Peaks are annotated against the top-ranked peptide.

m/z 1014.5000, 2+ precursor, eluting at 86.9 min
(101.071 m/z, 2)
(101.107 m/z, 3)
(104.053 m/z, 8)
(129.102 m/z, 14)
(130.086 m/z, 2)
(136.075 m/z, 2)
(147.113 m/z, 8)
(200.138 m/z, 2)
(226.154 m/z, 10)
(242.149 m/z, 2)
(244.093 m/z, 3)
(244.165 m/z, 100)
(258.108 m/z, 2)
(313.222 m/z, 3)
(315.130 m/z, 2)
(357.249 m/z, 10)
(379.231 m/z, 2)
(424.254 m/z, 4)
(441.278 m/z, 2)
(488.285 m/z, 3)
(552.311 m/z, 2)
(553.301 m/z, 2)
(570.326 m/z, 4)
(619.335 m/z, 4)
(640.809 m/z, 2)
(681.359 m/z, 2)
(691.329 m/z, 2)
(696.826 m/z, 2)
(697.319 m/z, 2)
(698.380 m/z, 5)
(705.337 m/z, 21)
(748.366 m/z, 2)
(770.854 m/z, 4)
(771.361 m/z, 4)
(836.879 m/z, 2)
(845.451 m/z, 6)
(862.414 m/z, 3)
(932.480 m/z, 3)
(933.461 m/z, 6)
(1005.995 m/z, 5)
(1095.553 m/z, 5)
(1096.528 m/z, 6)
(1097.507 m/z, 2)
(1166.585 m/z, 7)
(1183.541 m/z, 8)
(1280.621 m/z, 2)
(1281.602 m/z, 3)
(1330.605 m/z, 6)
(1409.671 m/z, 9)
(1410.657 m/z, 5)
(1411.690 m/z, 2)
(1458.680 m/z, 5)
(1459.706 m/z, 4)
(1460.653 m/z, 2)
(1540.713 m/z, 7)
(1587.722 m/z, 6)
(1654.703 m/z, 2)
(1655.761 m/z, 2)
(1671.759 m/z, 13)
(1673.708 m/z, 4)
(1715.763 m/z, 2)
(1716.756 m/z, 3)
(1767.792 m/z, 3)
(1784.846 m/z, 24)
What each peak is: 147.113 [y_1 +K]; 244.165 [y_2 +P]; 357.249 [y_3 +I]; 488.285 [y_4 +M]; 619.335 [y_5 +M]; 748.366 [y_6 +E]; 862.414 [y_7 +N]; 933.461 [y_8 +A]; 1096.528 [y_9 +Y]; 1183.541 [y_10 +S]; 1330.605 [y_11 +F]; 1458.680 [y_12 +Q]; 1587.722 [y_13 +E]; 1715.763 [y_14 +Q]; 200.138 [b_2 +KA]; 313.222 [b_3 +L]; 441.278 [b_4 +Q]; 570.326 [b_5 +E]; 698.380 [b_6 +Q]; 845.451 [b_7 +F]; 932.480 [b_8 +S]; 1095.553 [b_9 +Y]; 1166.585 [b_10 +A]; 1280.621 [b_11 +N]; 640.809 [b_11^2]; 1409.671 [b_12 +E]; 705.337 [b_12^2]; 1540.713 [b_13 +M]; 770.854 [b_13^2]; 1671.759 [b_14 +M]; 1784.846 [b_15 +I]; 129.102 [y_1-H2O]; 130.086 [y_1-NH3]; 226.154 [y_2-H2O]; 424.254 [b_4-NH3]; 552.311 [b_5-H2O]; 553.301 [b_5-NH3]; 681.359 [b_6-NH3]; 696.826 [b_12-NH3^2]; 1654.703 [b_14-NH3]; 1767.792 [b_15-NH3]; 101.107 [a_1]; 1005.995 [precursor-NH3^2]; 242.149 [int LQ]; 244.093 [int NE]; 258.108 [int QE]; 315.130 [int ANE]; 101.071 [imm(Q)]; 104.053 [imm(M)]; 136.075 [imm(Y)]; 771.361 [b_13^2 13C]; 1716.756 [y_14 13C]
ID: KALQEQFSYANEMMIPK
P(correct): 99%
Other contenders: none found
PTMs: none | Formula: C90H142N22O27S2 | Mass error: -0.1 ppm | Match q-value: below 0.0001 | Measured neutral mass: 2026.985 Da

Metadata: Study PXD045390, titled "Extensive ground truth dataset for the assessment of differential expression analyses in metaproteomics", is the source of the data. The digest was prepared with trypsin. Acquisition details: instrument Orbitrap Exploris 480, fragmentation HCD.